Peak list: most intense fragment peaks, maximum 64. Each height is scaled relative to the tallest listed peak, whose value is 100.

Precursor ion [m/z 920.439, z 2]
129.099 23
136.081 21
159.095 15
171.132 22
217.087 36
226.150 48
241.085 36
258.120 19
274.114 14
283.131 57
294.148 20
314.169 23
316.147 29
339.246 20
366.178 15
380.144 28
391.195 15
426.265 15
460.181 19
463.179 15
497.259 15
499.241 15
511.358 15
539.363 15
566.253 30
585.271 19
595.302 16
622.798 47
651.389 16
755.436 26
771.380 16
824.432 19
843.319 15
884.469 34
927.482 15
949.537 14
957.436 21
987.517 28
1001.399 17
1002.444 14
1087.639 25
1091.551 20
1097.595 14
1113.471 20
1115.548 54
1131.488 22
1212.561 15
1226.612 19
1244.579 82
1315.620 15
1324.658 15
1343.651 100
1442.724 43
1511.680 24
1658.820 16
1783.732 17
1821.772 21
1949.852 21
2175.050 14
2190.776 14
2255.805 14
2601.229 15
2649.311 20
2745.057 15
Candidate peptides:
1. LPKSLSEECQEVVDTY (99%)
PTMs: none
Elemental formula: C79H126N18O30S
Explained intensity: 34%
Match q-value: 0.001
Protein: Prosaposin (PSAP, P07602)
Residues: 349-364
Species: Homo sapiens
Assigned peaks: 283.131 = y2+ | 426.265 = b4+ | 539.363 = b5+ | 755.436 = b7+ | 884.469 = b8+ | 1115.548 = b10+ | 1244.579 = b11+ | 622.798 = b11++ | 1343.651 = b12+ | 1442.724 = b13+ | 1658.820 = b15+ | 380.144 = y3-H2O+

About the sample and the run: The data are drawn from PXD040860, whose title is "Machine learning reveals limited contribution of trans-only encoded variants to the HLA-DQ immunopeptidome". Taxonomy: Homo sapiens. Conditions of this sample: run type: fraction series; strain: IHW09052; material: HLA-homozygous B lymphoblastoid cells; medium: RPMI with 15% fetal bovine serum and sodium pyruvate; extract: HLA-DQ-bound peptides (SPVL3 antibody affinity eluate); fraction: RP-HPLC fraction 24. No enzymatic digestion preceded the measurement of these peptides. Spectra were acquired on TripleTOF 5600.